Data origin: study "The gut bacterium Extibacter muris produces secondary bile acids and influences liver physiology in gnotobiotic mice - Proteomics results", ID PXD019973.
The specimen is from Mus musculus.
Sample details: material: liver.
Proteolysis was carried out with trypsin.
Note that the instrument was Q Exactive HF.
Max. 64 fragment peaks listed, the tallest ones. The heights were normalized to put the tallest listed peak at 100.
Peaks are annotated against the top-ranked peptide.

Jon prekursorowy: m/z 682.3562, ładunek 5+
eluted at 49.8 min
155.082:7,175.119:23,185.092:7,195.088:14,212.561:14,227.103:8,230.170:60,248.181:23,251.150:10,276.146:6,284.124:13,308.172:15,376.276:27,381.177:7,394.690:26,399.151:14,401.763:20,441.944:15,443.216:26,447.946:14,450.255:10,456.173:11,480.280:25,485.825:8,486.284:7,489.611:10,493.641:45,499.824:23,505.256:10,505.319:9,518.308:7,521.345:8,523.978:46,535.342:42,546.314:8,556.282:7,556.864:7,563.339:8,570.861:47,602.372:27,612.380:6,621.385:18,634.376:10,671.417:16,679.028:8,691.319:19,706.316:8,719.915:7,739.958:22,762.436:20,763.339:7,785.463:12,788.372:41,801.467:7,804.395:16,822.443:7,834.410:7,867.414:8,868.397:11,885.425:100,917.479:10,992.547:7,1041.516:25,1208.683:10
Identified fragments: {"int. GP": 155.082, "y1": 175.119, "int. HG": 195.088, "int. PE": 227.103, "cleaved tag": 230.170, "int. LH": 251.150, "int. GPE": 284.124, "int. LHG": 308.172, "int. PPGE": 381.177, "y7++": 394.690, "int. PEGD": 399.151, "b4++": 401.763, "y8++": 443.216, "b6++": 499.824, "y4": 505.256, "b7++": 535.342, "b8++": 570.861, "b9-H2O++": 612.380, "b9++": 621.385, "y6": 691.319, "y7": 788.372, "y8-H2O": 867.414, "y8-NH3": 868.397, "y8": 885.425, "y10": 1041.516}
Call: (tmt)-ASGK(tmt)PVAATM(ox)C(cam)IGPEGDLHGVPPGEC(cam)AVR [0.90]
Explained intensity: 53%; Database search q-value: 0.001; Protein match: Betaine--homocysteine S-methyltransferase 1 (Bhmt, O35490); Protein positions: 176-204; Organism: Mus musculus; Residues the ladder does not order: A1-K4, P5-V6, M10-H19, G20-V21, G24-E25, C26-V28